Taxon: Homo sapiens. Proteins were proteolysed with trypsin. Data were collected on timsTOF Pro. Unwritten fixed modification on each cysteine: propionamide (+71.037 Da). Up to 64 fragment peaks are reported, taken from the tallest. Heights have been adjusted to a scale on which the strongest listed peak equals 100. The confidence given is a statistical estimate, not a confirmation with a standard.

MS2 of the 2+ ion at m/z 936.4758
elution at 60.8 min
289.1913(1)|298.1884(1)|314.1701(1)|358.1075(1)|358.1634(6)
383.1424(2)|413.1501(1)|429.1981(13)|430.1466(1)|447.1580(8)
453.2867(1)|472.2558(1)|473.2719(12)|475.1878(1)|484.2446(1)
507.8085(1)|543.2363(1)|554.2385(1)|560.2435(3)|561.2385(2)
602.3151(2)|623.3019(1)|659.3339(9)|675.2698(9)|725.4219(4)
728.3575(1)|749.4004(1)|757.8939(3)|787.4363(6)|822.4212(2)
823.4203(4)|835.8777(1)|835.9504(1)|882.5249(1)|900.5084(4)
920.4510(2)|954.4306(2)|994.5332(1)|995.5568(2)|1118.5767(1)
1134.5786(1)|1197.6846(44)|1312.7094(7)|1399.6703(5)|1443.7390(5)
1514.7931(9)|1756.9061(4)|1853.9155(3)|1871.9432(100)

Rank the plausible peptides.
- DIEAMDPSILKGEPATGK	99%

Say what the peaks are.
{"IEA internal": 314.1701, "b3": 358.1634, "b4": 429.1981, "EAMD internal": 447.1580, "y5": 473.2719, "b5": 560.2435, "y6": 602.3151, "y7": 659.3339, "b6": 675.2698, "y15 2+": 757.8939, "y8": 787.4363, "y16 2+": 822.4212, "y9": 900.5084, "b9-H2O": 954.4306, "y12": 1197.6846, "y13": 1312.7094, "b13": 1399.6703, "y14": 1443.7390, "y15": 1514.7931, "y17": 1756.9061, "prec": 1871.9432}

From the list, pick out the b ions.
b3, b4, b5, b6 and b13.

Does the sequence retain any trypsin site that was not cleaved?
1 skipped, after K11.

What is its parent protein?
Vesicle-fusing ATPase (NSF, P46459), residues 151 to 168.

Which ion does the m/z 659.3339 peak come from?
m/z 659.3339 is assigned as y7, that is, the last 7 residues (GEPATGK), charge 1+.